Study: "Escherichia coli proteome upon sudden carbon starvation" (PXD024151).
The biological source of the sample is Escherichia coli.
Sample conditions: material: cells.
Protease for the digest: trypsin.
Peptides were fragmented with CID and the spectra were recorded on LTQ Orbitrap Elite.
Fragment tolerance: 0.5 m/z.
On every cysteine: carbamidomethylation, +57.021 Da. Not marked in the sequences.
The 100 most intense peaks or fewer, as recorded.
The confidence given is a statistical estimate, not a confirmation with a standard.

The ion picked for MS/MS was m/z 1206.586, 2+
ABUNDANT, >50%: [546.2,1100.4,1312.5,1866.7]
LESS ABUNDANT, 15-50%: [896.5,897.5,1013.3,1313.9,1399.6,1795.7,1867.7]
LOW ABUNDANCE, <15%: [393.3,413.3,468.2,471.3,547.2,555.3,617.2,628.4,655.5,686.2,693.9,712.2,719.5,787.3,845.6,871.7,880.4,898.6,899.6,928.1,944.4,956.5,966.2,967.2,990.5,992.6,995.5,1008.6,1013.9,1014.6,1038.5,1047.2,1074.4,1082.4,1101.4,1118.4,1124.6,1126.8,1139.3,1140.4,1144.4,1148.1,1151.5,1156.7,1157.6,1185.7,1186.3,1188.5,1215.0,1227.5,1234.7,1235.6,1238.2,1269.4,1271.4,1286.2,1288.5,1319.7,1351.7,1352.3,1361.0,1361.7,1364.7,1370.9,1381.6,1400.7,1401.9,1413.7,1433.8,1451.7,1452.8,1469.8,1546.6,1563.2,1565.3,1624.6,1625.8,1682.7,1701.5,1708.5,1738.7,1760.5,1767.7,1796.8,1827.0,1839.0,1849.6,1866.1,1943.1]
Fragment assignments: y4 at 546.2, y5 +A at 617.2, y7 +GL at 787.3, y9 +PE at 1013.3, y12 +LVS at 1312.5, b9 at 944.4, b13 at 1399.6, b15 +PE at 1625.8, b16 +G at 1682.7, b17 +L at 1795.7, b18 +A at 1866.7, y6-H2O at 712.2, y13-NH3 at 1451.7, b13-H2O at 1381.6, y10 or b10 at 1100.4, y4 M+1 at 547.2, b13 M+1 at 1400.7, y13-NH3 M+1 at 1452.8, b17 M+1 at 1796.8, b18 M+1 at 1867.7
Putative peptide: AIAALDCNDRLVSPEGLAPEWD [high, 99%]
PTMs: only the fixed ones | Intensity explained: 63% | Cleavages seen: 7 of 21 | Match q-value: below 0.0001 | Source protein: Methylglyoxal reductase DkgB (dkgB, Q8X7Z7) | Residues: 246-267 | Observed mass: 2411.157 Da | Order taken from the database: A1-D9, L11-S13, P14-E15, P19-D22